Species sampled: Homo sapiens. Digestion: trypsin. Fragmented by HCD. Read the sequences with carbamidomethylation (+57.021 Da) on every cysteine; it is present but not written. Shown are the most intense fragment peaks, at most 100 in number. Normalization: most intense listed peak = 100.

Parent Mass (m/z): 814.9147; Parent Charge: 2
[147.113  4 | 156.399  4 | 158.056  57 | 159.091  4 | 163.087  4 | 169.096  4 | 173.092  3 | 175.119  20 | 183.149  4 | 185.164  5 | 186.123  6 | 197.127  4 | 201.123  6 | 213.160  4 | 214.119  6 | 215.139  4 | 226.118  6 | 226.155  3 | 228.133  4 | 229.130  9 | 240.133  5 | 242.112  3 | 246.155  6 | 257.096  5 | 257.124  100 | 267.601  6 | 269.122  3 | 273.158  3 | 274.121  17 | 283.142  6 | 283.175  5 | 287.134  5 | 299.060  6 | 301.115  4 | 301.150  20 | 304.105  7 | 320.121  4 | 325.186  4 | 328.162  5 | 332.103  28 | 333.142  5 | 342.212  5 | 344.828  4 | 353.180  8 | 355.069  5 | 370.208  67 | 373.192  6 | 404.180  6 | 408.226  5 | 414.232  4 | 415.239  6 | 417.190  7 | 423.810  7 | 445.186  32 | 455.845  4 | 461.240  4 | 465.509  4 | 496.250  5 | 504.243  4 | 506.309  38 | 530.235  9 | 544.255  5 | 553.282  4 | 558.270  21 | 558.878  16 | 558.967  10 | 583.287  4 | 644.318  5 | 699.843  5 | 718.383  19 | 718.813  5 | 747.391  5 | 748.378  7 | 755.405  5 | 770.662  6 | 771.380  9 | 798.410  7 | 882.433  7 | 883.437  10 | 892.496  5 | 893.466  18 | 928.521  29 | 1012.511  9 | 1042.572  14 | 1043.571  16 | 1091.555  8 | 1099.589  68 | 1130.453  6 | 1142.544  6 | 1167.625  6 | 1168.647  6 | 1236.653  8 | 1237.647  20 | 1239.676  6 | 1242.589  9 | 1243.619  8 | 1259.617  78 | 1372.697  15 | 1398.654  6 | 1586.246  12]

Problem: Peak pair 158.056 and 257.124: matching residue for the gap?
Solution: Peak-to-peak difference 99.068; matches valine (V), residue mass 99.068.

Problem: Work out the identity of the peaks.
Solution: y1 +R (175.119); y2 +A (246.155); y4 +LF (506.309); y6 +PD (718.383); y7++ +P (408.226); y8 +I (928.521); y9 +N (1042.572); y10 +G (1099.589); y11 +C (1259.617); y12 +L (1372.697); b1 +(carb)-N (158.056); b2 +V (257.124); b3 +L (370.208); b4 +C (530.235); y7-NH3 (798.410); y11-NH3 (1242.589); b3-NH3 (353.180); a2 (229.130); a3 (342.212); internal VL-CO (185.164); internal VL (213.160); internal NI (228.133); internal LC (274.121); internal NIP (325.186); internal CGN (332.103); internal VLC (373.192); internal LCGN (445.186); y9 isotope (1043.571)

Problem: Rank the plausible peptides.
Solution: (carb)-NVLCGNIPPDLFAR, very high, 99%